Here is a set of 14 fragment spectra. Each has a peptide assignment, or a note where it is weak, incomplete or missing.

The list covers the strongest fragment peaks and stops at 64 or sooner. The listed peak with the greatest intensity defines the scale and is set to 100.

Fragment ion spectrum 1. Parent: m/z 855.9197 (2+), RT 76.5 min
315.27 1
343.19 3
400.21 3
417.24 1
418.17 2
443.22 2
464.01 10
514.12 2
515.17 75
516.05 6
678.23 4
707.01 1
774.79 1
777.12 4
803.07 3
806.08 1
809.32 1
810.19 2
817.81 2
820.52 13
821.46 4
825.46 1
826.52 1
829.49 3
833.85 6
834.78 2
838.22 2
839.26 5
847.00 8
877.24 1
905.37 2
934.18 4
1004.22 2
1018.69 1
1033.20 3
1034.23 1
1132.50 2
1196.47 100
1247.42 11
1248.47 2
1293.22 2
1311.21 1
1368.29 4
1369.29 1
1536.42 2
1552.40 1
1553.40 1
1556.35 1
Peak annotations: y3 = 464.01 | y8 = 934.18 | y9 = 1033.20 | y10 = 1196.47 | y12 = 1368.29 | b1 = 343.19 | b2 = 400.21 | b3 = 515.17 | b4 = 678.23 | b5 = 777.12 | b7 = 905.37 | b8 = 1004.22 | b9 = 1132.50 | b10 = 1247.42 | p-H2O 2+ = 847.00 | b3 isotope = 516.05 | y9 isotope = 1034.23 | b10 isotope = 1248.47 | y12 isotope = 1369.29
Possible peptides:
  (+229.16)-LGN(+0.98)YVGAVQDC(+57.02)ER 99%
Theoretical neutral mass: 1709.8246 Da
Intensity explained: 78%
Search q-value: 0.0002
Order not fixed by the main ion series: G6-A7, C11-R13

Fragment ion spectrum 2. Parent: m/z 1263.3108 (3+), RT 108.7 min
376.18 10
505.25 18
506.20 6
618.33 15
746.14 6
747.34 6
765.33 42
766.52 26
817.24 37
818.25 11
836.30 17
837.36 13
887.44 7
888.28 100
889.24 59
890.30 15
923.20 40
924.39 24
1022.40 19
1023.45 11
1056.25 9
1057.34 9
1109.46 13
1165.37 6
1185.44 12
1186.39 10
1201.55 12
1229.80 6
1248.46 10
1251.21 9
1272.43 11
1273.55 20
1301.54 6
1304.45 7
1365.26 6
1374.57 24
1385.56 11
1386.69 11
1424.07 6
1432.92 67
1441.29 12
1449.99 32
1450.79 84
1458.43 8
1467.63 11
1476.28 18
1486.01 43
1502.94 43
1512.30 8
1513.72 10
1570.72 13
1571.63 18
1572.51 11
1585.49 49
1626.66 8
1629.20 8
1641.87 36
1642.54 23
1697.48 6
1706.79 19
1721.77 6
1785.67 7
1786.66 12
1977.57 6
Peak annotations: y1 = 376.18 | y2 = 505.25 | y3 = 618.33 | y4 = 765.33 | y5 = 836.30 | y6 = 923.20 | y7 = 1022.40 | y8 = 1185.44 | y9 = 1272.43 | y10 = 1385.56 | y20 2+ = 1165.37 | y26 2+ = 1449.99 | y30 2+ = 1629.20 | b9 = 1057.34 | b13 = 1458.43 | b14 = 1571.63 | b16 = 1786.66 | b21 2+ = 1109.46 | b25 2+ = 1301.54 | b27 2+ = 1432.92 | b30 2+ = 1585.49 | b31 2+ = 1641.87 | b32 2+ = 1706.79 | b29-H2O 2+ = 1502.94 | b23 2+ or b11 = 1201.55 | b28 2+ or y27-H2O 2+ = 1476.28 | y2 isotope = 506.20 | y4 isotope = 766.52 | y6 isotope = 924.39 | y7 isotope = 1023.45 | y8 isotope = 1186.39 | y10 isotope = 1386.69 | b14 isotope = 1572.51
Possible peptides:
  (+229.16)-SDVN(+0.98)TAAPAGSEQLSQGGSDDALLSYVSAFIEK(+229.16) with an M+1 precursor 45%
  (+229.16)-SDVNTAAPAGSEQ(+0.98)LSQGGSDDALLSYVSAFIEK(+229.16) with an M+1 precursor 35%
  (+229.16)-SDVNTAAPAGSEQLSQ(+0.98)GGSDDALLSYVSAFIEK(+229.16) with an M+1 precursor 10%

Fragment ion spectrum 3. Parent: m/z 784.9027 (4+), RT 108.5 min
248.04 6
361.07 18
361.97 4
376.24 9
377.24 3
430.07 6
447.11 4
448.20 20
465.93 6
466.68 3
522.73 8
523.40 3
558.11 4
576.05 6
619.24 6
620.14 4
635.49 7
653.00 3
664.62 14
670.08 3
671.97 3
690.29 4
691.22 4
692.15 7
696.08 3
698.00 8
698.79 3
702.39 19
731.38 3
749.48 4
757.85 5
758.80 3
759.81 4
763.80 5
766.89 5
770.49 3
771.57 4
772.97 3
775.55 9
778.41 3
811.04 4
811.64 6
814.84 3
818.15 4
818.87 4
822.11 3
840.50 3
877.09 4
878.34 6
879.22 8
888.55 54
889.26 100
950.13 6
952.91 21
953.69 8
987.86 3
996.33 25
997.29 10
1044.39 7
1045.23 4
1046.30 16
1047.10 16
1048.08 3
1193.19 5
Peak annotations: y3 = 361.07 | y4 = 448.20 | y7 = 778.41 | y19 2+ = 1046.30 | b7 = 1044.39 | b7 2+ = 522.73 | y3 isotope = 361.97 | b7 isotope = 1045.23
Possible peptides:
  (+229.16)-ETLNMLLPEIMPGLIQGYDNSESSVR with an M+1 precursor 90%
Theoretical neutral mass: 3134.5831 Da
Intensity explained: 14%
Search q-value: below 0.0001
Order not fixed by the main ion series: E1-L7, P8-D19, N20-E22, S24-R26

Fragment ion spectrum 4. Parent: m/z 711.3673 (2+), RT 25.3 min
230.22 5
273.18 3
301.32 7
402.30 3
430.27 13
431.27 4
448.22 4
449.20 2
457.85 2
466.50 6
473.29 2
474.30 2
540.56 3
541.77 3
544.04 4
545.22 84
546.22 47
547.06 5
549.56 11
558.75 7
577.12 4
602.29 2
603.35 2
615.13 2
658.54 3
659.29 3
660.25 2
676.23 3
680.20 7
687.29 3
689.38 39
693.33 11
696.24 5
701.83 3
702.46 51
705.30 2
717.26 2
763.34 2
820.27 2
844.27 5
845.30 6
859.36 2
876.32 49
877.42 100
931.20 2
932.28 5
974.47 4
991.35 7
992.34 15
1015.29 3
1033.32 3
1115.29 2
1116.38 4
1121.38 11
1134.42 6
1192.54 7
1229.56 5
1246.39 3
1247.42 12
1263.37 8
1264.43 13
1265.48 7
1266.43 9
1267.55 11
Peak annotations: y5 = 577.12 | y8 = 820.27 | y9 = 877.42 | y10 = 992.34 | y11 = 1121.38 | b1 = 301.32 | b2 = 430.27 | b3 = 545.22 | b4 = 602.29 | b5 = 659.29 | b7 = 845.30 | b8 = 932.28 | b9 = 1033.32 | b10 = 1134.42 | b11 = 1247.42 | y4-NH3 = 473.29 | y9-H2O = 859.36 | y10-H2O = 974.47 | b9-H2O = 1015.29 | b10-H2O = 1116.38 | b11-H2O = 1229.56 | a1 = 273.18 | p-H2O 2+ = 702.46 | b2 isotope = 431.27
Possible peptides:
  (+229.16)-AEDGGGQ(+0.98)STTIR 50%
  (+229.16)-AEDGGGQSTTIR with an M+1 precursor 40%
Either deamidation, or the instrument picked a heavier isotope.

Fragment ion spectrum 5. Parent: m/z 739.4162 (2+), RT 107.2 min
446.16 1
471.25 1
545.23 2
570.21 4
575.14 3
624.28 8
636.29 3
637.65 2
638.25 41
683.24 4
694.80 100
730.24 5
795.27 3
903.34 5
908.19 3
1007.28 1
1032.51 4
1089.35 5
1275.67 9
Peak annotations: y4 = 446.16 | y5 = 575.14 | y7 = 795.27 | y8 = 908.19 | b3 = 471.25 | b4 = 570.21 | b5 = 683.24 | b7 = 903.34 | b8 = 1032.51 | b9 = 1089.35 | b10 = 1275.67 | p-H2O 2+ = 730.24
Possible peptides:
  (+229.16)-GALVLGYEGWLA 99%
Theoretical neutral mass: 1476.8180 Da
Intensity explained: 23%
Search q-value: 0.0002
Order not fixed by the main ion series: G1-L3, G6-Y7, L11-A12

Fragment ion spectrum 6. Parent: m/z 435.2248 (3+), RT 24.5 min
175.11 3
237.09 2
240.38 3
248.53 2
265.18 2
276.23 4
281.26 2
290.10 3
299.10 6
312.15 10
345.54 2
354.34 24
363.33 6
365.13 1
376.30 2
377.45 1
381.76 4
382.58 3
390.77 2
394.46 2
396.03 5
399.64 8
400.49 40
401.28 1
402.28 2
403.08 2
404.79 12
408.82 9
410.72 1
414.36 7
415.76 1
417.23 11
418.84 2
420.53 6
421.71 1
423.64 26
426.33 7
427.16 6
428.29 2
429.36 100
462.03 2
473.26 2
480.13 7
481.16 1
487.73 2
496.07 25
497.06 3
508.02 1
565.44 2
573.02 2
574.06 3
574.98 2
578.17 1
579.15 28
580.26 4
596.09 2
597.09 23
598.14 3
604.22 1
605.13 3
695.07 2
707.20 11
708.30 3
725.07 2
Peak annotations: y1 = 175.11 | y2 = 312.15 | y4 = 496.07 | y5 = 597.09 | y5 2+ = 299.10 | b2 = 480.13 | b3 = 579.15 | b5 2+ = 404.79 | b4 or y6-H2O = 707.20 | p-H2O 3+ = 429.36 | b2 isotope = 481.16 | y4 isotope = 497.06 | b3 isotope = 580.26 | y5 isotope = 598.14
Possible peptides:
  (+229.16)-YSVQTS(-18.01)DHR 65%
  (+229.16)-YSVQTSD(-18.01)HR 25%
The site of the modification is ambiguous.

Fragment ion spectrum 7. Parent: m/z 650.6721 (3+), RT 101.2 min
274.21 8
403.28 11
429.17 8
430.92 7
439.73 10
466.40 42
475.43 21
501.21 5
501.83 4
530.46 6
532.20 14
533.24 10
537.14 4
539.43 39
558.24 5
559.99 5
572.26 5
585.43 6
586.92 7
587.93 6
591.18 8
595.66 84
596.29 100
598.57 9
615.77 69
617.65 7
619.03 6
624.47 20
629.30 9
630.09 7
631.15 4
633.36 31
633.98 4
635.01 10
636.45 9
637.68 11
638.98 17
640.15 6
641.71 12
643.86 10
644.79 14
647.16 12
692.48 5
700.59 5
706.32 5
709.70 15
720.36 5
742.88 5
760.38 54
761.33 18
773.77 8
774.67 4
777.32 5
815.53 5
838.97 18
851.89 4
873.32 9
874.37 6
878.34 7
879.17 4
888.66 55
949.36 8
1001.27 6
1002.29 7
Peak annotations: y2 = 274.21 | y3 = 403.28 | y4 = 532.20 | y5 = 647.16 | y6 = 760.38 | y7 = 873.32 | y8 2+ = 501.21 | b4 = 706.32 | b5 = 777.32 | b6 = 878.34 | b6 2+ = 439.73 | b7 = 949.36 | b7 2+ = 475.43 | b8 2+ = 539.43 | b9 2+ = 596.29 | b11 2+ = 709.70 | b13 2+ = 838.97 | b14 2+ = 888.66 | y5-H2O = 629.30 | b7-H2O 2+ = 466.40 | p-H2O 3+ = 644.79 | y6 isotope = 761.33 | y7 isotope = 874.37 | b6 isotope = 879.17
Possible peptides:
  (+229.16)-PYSEATAQLIDEEVR 99%
Theoretical neutral mass: 1948.9945 Da
Intensity explained: 52%
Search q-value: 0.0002
Order not fixed by the main ion series: P1-E4

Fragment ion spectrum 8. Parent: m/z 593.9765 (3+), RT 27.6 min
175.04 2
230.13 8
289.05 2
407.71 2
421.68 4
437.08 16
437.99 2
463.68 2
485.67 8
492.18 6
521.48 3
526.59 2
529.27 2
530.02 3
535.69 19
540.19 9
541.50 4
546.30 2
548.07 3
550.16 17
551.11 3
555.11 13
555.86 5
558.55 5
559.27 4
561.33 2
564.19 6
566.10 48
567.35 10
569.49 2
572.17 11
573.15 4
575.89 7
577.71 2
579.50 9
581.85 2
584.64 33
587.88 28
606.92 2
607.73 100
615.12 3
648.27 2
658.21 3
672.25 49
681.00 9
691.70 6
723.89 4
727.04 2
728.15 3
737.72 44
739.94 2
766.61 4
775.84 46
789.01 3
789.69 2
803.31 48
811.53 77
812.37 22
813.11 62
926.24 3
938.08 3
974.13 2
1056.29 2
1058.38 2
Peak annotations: y1 = 175.04 | y3 = 437.08 | y4 = 566.10 | y5 = 681.00 | y9 2+ = 691.70 | b4 2+ = 421.68 | b5 2+ = 485.67 | b6 2+ = 550.16 | b7 2+ = 607.73 | b8 2+ = 672.25 | b9 2+ = 737.72 | b10 2+ = 803.31 | y2-NH3 = 289.05 | y4-H2O = 548.07 | p-H2O 3+ = 587.88 | y3 isotope = 437.99
Possible peptides:
  (+229.16)-PASK(+229.16)QEDEMMR 99%
Theoretical neutral mass: 1778.9061 Da
Intensity explained: 47%
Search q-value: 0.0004
Order not fixed by the main ion series: P1-A2, S3-K4

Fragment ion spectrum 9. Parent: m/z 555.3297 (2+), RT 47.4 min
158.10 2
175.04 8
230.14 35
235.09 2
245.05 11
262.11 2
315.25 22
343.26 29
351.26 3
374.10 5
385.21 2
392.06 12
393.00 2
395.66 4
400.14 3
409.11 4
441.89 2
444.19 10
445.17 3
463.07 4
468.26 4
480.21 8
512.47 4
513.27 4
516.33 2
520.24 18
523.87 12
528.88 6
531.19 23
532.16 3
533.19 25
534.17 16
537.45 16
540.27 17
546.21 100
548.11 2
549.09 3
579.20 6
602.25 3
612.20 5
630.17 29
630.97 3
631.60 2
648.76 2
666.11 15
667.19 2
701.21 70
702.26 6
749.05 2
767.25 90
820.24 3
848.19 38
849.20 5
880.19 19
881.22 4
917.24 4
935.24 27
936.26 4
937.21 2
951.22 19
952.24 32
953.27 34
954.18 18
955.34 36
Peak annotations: y1 = 175.04 | y2 = 262.11 | y3 = 409.11 | y5 = 579.20 | y6 = 666.11 | y7 = 767.25 | b1 = 343.26 | b2 = 444.19 | b3 = 531.19 | b4 = 630.17 | b5 = 701.21 | b6 = 848.19 | b7 = 935.24 | y2-NH3 = 245.05 | y3-NH3 = 392.06 | y4-NH3 = 463.07 | b4-H2O = 612.20 | b7-H2O = 917.24 | a1 = 315.25 | a4 = 602.25 | p-H2O 2+ = 546.21 | y3-NH3 isotope = 393.00 | b2 isotope = 445.17 | b3 isotope = 532.16 | y6 isotope = 667.19 | b5 isotope = 702.26 | b6 isotope = 849.20 | b7 isotope = 936.26
Possible peptides:
  (+229.16)-ITSVAFSR 99%
Theoretical neutral mass: 1108.6443 Da
Intensity explained: 59%
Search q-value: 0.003
Order not fixed by the main ion series: none

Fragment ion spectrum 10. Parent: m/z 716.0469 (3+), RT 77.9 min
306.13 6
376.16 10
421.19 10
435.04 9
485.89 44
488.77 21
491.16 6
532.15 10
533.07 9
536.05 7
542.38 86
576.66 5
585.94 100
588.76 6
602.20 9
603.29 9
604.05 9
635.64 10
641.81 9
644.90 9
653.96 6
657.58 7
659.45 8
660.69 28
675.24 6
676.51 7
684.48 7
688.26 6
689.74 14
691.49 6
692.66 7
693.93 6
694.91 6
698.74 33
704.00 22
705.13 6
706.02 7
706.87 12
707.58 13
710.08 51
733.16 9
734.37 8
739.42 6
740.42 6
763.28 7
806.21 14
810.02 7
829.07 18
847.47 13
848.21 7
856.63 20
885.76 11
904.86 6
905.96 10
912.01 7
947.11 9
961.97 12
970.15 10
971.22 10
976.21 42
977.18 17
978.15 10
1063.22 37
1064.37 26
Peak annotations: y2 = 306.13 | y3 = 435.04 | y4 = 536.05 | y8 = 976.21 | y8 2+ = 488.77 | y9 = 1063.22 | y9 2+ = 532.15 | y10 2+ = 588.76 | b4 = 602.20 | b8 = 970.15 | b9 2+ = 542.38 | b10 2+ = 585.94 | b14 2+ = 806.21 | b15 2+ = 856.63 | b10-H2O 2+ = 576.66 | b15-H2O 2+ = 847.47 | p-H2O 3+ = 710.08 | y8 isotope = 977.18 | y9 isotope = 1064.37
Possible peptides:
  (+229.16)-IATSPAAELSPTELTEMR 90%
Theoretical neutral mass: 2145.1190 Da
Intensity explained: 51%
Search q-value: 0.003
Order not fixed by the main ion series: I1-S4, P5-E8, P11-L14, M17-R18

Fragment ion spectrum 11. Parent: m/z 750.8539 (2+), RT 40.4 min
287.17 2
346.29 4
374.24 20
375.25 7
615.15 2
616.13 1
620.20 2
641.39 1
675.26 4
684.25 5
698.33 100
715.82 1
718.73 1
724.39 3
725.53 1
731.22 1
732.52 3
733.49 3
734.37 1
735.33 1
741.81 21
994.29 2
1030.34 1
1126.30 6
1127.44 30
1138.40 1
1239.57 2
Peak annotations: y10 = 1127.44 | b1 = 287.17 | b2 = 374.24 | b10 = 1239.57 | y6-H2O = 731.22 | a2 = 346.29 | a6 = 724.39 | p-H2O 2+ = 741.81 | b2 isotope = 375.25
Possible peptides:
  (+229.16)-GSPPPSPC(+57.02)Q(+0.98)TQD 45%
  (+229.16)-GSPPPSPC(+57.02)QTQD with an M+1 precursor 20%
Either deamidation, or the instrument picked a heavier isotope.

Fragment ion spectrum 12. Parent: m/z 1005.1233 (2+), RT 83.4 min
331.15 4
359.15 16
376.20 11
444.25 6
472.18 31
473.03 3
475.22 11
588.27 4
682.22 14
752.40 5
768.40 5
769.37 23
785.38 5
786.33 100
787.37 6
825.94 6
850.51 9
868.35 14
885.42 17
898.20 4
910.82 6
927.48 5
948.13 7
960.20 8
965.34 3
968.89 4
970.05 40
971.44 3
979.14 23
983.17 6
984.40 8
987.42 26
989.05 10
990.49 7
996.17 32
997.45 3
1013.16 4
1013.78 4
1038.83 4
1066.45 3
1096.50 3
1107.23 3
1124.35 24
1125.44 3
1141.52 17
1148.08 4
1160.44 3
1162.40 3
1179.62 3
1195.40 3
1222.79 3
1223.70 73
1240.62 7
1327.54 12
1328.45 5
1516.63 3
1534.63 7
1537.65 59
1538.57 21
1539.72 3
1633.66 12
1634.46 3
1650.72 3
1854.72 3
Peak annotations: y1 = 376.20 | y2 = 475.22 | y3 = 588.27 | y5 = 786.33 | y6 = 885.42 | y8 = 1141.52 | y9 = 1240.62 | y10 = 1327.54 | y12 = 1537.65 | y13 = 1650.72 | y13 2+ = 825.94 | b1 = 359.15 | b2 = 472.18 | b4 = 682.22 | b6 = 868.35 | b8 = 1124.35 | b9 = 1223.70 | b12 = 1534.63 | b13 = 1633.66 | y5-H2O = 768.40 | y9-H2O = 1222.79 | b6-H2O = 850.51 | b12-H2O = 1516.63 | a1 = 331.15 | a2 = 444.25 | a8 = 1096.50 | p-H2O 2+ = 996.17 | b2 isotope = 473.03 | y5 isotope = 787.37 | b8 isotope = 1125.44 | y10 isotope = 1328.45 | y12 isotope = 1538.57
Possible peptides:
  (+229.16)-EIPLSVQQVPTIVK(+229.16) 99%
Theoretical neutral mass: 2008.2338 Da
Intensity explained: 69%
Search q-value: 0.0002
Order not fixed by the main ion series: P3-L4, P10-T11

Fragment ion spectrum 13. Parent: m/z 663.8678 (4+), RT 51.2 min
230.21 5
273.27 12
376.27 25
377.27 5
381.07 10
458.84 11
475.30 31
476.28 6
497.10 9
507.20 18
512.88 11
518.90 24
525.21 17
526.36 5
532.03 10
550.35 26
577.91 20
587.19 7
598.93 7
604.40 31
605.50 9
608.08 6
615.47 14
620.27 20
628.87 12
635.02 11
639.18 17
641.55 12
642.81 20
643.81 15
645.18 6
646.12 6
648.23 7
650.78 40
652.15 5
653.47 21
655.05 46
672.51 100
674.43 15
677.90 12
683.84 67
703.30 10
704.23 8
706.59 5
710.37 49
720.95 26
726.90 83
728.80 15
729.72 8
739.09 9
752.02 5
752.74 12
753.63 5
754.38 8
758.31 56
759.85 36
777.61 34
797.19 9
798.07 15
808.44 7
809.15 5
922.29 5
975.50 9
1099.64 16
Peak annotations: y1 = 376.27 | y2 = 475.30 | y3 = 604.40 | y9 = 1099.64 | y9 2+ = 550.35 | y10 2+ = 728.80 | y11 3+ = 532.03 | y12 3+ = 577.91 | y13 3+ = 615.47 | y14 3+ = 653.47 | y15 3+ = 672.51 | y16 3+ = 710.37 | y18 3+ = 758.31 | b1 = 381.07 | b3 = 525.21 | b9 2+ = 598.93 | b10 2+ = 777.61 | b10 3+ = 518.90 | b15 2+ = 975.50 | b15 3+ = 650.78 | b16 3+ = 683.84 | b17 3+ = 726.90 | b18 3+ = 759.85 | b3-H2O = 507.20 | b4-H2O = 620.27 | y1 isotope = 377.27 | y2 isotope = 476.28 | b3 isotope = 526.36 | y3 isotope = 605.50
Possible peptides:
  (+229.16)-C(+47.98)GSLGNIHHK(+229.16)PGGGQVEVK(+229.16) 90%
Theoretical neutral mass: 2651.4422 Da
Intensity explained: 68%
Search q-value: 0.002
Order not fixed by the main ion series: G2-S3, P11-Q15

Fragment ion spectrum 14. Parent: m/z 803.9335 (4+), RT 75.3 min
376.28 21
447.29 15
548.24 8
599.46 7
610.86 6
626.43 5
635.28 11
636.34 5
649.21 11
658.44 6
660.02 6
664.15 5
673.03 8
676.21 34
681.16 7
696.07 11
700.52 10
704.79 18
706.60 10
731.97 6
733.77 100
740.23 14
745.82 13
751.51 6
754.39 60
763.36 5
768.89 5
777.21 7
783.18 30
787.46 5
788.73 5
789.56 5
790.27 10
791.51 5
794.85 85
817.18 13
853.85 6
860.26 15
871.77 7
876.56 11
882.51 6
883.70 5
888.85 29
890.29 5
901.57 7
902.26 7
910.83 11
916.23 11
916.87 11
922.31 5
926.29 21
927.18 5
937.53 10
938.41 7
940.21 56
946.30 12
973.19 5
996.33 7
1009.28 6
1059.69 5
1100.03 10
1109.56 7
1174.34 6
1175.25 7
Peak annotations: y1 = 376.28 | y2 = 447.29 | y3 = 548.24 | y4 = 635.28 | y5 = 763.36 | y12 2+ = 704.79 | y17 2+ = 910.83 | y18 2+ = 946.30 | b10 2+ = 610.86 | b12 2+ = 696.07 | b19 2+ = 973.19 | b23 2+ = 1174.34 | b18 2+ or y18-H2O 2+ = 937.53 | b22-NH3 2+ or b22-H2O 2+ = 1100.03 | y4 isotope = 636.34
Possible peptides:
  (+229.16)-AAQHQANQAAVAAQAAAAAATVMTQSTAK(+229.16) with an M+2 precursor 90%
Theoretical neutral mass: 3209.6981 Da
Intensity explained: 18%
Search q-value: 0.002
Order not fixed by the main ion series: A1-A10, A13-A17, A20-M23

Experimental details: Species of origin: Mus musculus. Peptides were generated by digestion with trypsin. Ions fragmented via CID. The fragment scans are low resolution (about ±0.5 m/z).